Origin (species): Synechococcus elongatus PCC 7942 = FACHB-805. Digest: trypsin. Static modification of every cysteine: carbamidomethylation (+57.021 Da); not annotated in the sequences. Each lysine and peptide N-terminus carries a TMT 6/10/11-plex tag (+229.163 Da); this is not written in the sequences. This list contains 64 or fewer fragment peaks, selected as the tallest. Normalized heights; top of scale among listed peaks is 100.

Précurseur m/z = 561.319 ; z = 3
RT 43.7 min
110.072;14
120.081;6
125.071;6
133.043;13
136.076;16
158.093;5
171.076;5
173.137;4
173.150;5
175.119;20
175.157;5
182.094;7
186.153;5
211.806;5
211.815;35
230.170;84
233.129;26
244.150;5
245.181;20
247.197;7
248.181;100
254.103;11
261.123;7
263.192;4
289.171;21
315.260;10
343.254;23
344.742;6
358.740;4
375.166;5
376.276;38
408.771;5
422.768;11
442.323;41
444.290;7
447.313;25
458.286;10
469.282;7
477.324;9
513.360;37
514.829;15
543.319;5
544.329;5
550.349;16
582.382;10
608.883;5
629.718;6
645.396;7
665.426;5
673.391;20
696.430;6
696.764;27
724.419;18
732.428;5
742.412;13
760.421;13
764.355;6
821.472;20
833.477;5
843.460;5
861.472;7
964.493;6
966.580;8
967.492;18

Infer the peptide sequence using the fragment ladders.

The 3+ precursor at m/z 561.319 corresponds to a neutral mass of 1680.935 Da.

y series, read from the C-terminus, starting from water plus a proton (19.018):
y1 376.276: +357.258 = K(+229.16)
y2 447.313: +71.037 = A
y4 724.419: +277.106 = possibly N + Y (order not shown)
y5 821.472: +97.053 = P
From the final y ion to the full peptide (MH+): 860.47 = a stretch that the mass alone does not identify

The b series goes from the N-terminus, and its starting value is a proton (1.007):
b1 343.254: +342.247 = L/I with the terminal +229.16
b2 442.323: +99.069 = V
b3 513.360: +71.037 = A
b4 673.391: +160.031 = C(+57.02)
b5 760.421: +87.030 = S
b6 861.472: +101.051 = T

Reading, N- to C-terminus: LVACSTP<gap 277.106>AK (unresolved stretches are given as masses). Leu and Ile weigh the same, so both are written L.

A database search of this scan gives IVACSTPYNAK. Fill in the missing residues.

YN weighs 277.106, for the gap of 277.106.
Peptide mass: 1680.927 Da (calculated).

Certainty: 99%
Assignments:
- y1, 376.28
- y2, 447.31
- y4, 724.42
- y5, 821.47
- b1, 343.25
- b2, 442.32
- b3, 513.36
- b4, 673.39
- b5, 760.42
- b6, 861.47
- y3-17, 544.33
- b5-18, 742.41
- b6-18, 843.46
- a1, 315.26
- a4, 645.40
- a5, 732.43
- a6, 833.48
- internal PYN, 375.17
- immonium C(cam), 133.04
- immonium Y, 136.08
- intact tag, 230.17